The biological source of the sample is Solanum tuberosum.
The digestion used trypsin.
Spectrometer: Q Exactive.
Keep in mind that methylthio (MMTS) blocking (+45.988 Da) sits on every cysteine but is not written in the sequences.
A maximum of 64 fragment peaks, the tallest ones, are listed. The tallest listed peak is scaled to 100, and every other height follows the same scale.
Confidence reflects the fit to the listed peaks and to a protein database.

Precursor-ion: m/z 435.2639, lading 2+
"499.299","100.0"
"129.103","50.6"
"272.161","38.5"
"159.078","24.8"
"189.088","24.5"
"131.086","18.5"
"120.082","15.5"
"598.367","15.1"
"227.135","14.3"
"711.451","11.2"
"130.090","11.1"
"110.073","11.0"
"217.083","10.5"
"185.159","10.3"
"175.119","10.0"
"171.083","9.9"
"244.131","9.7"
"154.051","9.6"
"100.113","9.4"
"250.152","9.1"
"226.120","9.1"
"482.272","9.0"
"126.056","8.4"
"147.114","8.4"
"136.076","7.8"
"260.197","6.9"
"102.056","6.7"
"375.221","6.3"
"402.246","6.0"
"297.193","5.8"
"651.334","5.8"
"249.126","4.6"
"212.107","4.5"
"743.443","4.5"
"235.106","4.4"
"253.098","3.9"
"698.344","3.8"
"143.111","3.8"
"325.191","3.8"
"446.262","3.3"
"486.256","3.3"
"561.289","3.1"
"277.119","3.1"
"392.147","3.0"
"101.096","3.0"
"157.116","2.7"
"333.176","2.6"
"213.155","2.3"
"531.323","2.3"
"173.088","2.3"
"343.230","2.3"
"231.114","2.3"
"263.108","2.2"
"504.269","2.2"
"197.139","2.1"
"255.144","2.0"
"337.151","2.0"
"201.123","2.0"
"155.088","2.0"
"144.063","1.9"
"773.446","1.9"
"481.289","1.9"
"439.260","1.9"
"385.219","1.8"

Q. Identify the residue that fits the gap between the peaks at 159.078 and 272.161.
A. It works out to 113.083, which fits leucine or isoleucine (L/I) (residue mass 113.084).

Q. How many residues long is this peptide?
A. A total of 9 residues.

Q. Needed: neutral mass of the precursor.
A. 868.513 Da, where the mass equals 2 times (m/z − 1.00728).

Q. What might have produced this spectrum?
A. SALVPGGIR (confidence 0.99)

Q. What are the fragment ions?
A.
159.078  b2
175.119  y1
250.152  y5^2
272.161  b3
385.219  y4-NH3
402.246  y4
482.272  y5-NH3
499.299  y5
598.367  y6
711.451  y7

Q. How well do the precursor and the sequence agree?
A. Calc. m/z 435.2638, error +0.2 ppm.

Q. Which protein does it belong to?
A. Serine hydroxymethyltransferase (KY290_012481, A0ABQ7W3M8), residues 439 to 447; number of other genes with the same peptide: 3.

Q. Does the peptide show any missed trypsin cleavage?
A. Count: 0.